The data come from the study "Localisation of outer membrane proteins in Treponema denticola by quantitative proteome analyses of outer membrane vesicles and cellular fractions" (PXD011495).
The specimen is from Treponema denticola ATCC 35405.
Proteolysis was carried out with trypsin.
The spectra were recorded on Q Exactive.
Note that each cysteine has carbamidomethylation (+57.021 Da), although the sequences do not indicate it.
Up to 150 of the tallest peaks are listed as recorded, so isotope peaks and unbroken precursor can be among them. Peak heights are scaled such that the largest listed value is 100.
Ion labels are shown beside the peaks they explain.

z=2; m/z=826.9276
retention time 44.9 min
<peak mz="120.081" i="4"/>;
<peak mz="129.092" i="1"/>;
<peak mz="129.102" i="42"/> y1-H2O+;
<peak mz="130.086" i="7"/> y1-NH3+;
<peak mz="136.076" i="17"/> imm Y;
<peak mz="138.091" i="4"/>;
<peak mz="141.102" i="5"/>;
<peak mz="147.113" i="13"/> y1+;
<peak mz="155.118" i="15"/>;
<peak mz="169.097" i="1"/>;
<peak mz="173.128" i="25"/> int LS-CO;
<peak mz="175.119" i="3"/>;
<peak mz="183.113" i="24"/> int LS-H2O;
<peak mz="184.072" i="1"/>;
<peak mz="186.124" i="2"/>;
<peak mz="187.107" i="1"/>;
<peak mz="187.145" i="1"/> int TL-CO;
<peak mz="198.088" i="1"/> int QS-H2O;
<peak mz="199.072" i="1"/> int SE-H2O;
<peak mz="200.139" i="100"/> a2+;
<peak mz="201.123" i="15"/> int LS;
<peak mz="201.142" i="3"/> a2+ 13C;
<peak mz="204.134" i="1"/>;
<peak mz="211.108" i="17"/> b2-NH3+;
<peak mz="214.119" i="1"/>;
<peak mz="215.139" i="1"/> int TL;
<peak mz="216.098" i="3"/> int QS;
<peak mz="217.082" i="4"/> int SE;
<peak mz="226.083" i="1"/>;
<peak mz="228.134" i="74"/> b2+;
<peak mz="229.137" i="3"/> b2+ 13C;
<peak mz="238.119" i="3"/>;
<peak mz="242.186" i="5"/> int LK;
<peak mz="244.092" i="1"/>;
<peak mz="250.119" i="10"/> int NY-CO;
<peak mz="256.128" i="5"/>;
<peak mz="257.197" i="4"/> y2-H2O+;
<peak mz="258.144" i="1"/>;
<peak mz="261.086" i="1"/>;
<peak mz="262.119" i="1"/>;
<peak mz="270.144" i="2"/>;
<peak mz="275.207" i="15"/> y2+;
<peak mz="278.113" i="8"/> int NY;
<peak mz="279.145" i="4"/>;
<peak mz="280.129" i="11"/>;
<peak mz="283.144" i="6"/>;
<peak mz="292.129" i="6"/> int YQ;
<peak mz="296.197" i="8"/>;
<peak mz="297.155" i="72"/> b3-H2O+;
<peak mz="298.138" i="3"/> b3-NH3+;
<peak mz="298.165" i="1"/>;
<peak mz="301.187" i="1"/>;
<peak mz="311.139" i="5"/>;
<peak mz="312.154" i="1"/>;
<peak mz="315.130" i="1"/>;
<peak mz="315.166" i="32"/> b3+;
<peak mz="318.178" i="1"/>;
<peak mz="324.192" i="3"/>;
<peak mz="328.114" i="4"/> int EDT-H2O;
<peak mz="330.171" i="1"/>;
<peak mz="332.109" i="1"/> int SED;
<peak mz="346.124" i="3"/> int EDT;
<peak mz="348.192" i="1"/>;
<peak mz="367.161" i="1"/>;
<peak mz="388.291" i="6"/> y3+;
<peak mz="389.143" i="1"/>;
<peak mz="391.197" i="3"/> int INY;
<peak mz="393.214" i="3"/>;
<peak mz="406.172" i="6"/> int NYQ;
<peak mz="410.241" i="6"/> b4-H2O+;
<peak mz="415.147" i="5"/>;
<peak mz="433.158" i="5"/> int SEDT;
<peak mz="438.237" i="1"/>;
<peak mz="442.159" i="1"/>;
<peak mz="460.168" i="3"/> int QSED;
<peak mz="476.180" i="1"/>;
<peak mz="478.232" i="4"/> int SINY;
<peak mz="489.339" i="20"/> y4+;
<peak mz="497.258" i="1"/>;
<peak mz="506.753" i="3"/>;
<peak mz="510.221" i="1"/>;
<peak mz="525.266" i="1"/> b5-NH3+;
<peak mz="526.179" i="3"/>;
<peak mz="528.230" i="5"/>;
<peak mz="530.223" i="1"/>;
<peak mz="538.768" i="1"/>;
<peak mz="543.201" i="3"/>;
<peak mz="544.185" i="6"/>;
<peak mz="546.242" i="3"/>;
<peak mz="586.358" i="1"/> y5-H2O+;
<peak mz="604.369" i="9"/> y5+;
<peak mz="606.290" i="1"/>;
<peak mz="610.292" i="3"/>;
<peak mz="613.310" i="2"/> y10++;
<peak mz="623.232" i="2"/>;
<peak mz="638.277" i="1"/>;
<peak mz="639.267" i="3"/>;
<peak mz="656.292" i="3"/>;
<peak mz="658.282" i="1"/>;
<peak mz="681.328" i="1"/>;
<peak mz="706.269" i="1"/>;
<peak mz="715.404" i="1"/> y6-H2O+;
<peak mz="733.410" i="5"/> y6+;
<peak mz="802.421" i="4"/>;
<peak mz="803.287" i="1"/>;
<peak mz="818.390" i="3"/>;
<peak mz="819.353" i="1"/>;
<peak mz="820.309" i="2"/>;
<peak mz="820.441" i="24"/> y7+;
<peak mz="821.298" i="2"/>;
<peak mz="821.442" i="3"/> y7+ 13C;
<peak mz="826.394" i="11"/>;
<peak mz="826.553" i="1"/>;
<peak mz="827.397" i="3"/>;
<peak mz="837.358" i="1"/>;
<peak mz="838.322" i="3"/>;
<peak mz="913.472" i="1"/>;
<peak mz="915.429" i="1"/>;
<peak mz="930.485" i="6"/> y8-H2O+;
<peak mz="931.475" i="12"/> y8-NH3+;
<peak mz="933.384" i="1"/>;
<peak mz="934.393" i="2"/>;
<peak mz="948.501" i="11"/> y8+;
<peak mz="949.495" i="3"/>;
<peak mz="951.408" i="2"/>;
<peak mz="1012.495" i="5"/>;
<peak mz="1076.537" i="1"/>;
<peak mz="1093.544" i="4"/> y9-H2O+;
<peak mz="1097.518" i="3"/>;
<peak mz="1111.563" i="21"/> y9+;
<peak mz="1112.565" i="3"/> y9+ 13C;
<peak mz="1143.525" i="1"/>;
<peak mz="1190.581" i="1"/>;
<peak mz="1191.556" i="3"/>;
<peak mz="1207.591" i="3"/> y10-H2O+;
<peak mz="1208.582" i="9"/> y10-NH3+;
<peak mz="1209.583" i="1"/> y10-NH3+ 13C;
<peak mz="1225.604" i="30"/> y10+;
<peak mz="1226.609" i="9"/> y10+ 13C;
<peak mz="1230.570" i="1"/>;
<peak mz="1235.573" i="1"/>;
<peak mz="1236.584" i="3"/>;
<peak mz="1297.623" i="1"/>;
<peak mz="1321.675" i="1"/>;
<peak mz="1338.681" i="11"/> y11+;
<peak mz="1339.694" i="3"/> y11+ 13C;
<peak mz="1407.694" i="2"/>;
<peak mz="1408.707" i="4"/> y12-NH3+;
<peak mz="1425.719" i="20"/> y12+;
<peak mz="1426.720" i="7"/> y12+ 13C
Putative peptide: NLSINYQSEDTLKK - very high
Elemental formula: C71H117N19O26
Calculated monoisotopic mass: 1651.8417 Da
Share of listed intensity explained: 77%
Cleavages seen: 12 of 13
Source protein: DUF4139 domain-containing protein (TDE_2671, Q73JA4)
Residues: 71-84